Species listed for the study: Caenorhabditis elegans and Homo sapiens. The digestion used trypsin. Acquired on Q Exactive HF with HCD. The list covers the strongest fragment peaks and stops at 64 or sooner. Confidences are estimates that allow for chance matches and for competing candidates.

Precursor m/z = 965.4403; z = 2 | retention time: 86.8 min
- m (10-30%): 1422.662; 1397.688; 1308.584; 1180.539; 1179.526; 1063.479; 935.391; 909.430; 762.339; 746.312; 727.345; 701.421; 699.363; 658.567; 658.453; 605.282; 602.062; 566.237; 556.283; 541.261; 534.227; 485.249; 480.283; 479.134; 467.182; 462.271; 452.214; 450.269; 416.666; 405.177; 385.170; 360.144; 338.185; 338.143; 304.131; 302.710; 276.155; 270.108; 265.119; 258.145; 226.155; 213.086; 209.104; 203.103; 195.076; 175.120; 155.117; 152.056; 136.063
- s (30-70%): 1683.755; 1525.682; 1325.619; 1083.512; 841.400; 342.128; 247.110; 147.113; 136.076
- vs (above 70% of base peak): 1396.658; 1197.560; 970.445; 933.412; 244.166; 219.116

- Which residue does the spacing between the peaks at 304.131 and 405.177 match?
  The peaks are 101.046 apart, matching threonine (T) with residue mass 101.048.

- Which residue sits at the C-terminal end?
  Arginine, symbol R.

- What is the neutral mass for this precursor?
  Take the m/z, subtract 1.00728, multiply what remains by 2, and you get 1928.866 Da.

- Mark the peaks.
  y1 +R 175.12, y2 +Y 338.19, y3 +F 485.25, y4 +A 556.28, y6 +GN 727.35, y7 +N 841.40, y8 +E 970.45, y9 +I 1083.51, y10 +N 1197.56, y11 +Q 1325.62, y12 +A 1396.66, y13 +E 1525.68, y15 +GT 1683.76, b2 +M[+15.9949]V 247.11, b3 +G 304.13, b4 +T 405.18, b5 +E 534.23, y10-NH3 1180.54, y11-NH3 1308.58, b6-CH4SO 541.26, a2 219.12, VGT internal 258.15, Y immonium 136.08

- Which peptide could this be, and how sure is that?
  M[+15.9949]VGTEAQNIENGNAFYR (99%)

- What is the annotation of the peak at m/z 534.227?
  The peak at m/z 534.227 is the ion b5, which here means the first 5 residues (MVGTE), charge 1+.

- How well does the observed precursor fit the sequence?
  The theoretical m/z is 965.4416, which gives an error of -1.4 ppm.

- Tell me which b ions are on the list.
  b2, b3, b4 and b5.